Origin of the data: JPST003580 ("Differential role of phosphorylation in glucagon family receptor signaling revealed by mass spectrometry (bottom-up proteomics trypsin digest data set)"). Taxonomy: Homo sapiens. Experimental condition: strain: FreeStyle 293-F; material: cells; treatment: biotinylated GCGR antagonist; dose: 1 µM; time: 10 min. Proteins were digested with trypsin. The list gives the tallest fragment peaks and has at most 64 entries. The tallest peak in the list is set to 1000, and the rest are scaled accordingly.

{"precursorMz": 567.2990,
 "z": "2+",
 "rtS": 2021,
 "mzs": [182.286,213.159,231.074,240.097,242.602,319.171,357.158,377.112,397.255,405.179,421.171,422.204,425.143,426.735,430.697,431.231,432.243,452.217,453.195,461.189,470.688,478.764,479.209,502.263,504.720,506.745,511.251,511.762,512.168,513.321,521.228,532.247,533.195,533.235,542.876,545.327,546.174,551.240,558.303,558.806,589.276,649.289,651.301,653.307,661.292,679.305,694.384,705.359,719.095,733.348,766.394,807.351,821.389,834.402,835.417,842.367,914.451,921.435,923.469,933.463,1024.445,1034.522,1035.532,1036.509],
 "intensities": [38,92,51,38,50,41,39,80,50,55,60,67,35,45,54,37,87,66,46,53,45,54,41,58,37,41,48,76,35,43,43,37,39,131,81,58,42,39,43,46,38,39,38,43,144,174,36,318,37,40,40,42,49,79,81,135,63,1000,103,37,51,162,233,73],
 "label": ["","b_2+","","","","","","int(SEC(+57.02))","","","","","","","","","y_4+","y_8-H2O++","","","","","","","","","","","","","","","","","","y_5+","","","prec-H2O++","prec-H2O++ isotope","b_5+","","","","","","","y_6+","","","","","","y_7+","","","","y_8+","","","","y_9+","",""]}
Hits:
- VLSEC(+57.02)IEGVK | 99%
Monoisotopic mass: 1132.5798 Da
Precursor error: +3.2 ppm
Cleavages seen: 6 of 9
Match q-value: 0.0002
Protein: Probable helicase with zinc finger domain (HELZ, P42694)
Residues: 252-261
Taxon: Homo sapiens
Observed mass: 1132.583 Da
Order taken from the database: E7-K10